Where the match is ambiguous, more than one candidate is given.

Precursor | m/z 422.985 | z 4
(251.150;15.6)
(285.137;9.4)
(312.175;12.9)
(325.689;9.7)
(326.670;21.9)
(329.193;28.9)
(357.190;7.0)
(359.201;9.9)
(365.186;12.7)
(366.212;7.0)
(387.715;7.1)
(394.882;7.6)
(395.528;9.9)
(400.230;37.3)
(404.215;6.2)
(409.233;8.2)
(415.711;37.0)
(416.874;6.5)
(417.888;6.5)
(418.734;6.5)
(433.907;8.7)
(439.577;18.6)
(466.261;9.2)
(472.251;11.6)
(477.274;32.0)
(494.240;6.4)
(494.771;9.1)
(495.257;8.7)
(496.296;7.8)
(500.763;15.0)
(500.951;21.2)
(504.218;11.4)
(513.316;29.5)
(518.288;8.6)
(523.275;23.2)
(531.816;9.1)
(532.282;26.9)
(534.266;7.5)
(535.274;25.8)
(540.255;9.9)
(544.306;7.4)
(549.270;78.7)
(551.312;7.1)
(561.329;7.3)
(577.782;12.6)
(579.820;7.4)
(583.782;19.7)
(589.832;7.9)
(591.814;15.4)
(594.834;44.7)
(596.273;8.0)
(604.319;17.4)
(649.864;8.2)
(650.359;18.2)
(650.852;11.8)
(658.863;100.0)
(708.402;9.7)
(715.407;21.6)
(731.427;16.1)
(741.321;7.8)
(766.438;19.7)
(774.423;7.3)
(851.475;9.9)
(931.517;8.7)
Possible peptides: {"STALQTRPPSHLAPGR": "99%"}
Modified residues: none | Calculated monoisotopic mass: 1687.9118 Da | Protein match: Uncharacterized protein (MXAN_6981, Q1CWX8) | Organism: Myxococcus xanthus | Measured neutral mass: 1687.911 Da
Matched peaks:
y3: 329.193
y4: 400.230
y5: 513.316
y6++: 325.689
y9: 931.517
y9++: 466.261
y10++: 544.306
y11++: 594.834
y12++: 658.863
y12+++: 439.577
y13++: 715.407
y13+++: 477.274
y14+++: 500.951
y5-NH3: 496.296
y12-H2O++: 649.864
y12-NH3++: 650.359
parent-NH3++++: 418.734

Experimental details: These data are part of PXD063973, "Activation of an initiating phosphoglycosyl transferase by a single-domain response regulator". Sampled organism(s): Myxococcus xanthus DK 1622. Conditions of this sample: strain: DK1622 background; material: cells. Enzyme used for proteolysis: trypsin. Recorded with HCD fragmentation (instrument: Orbitrap Exploris 480).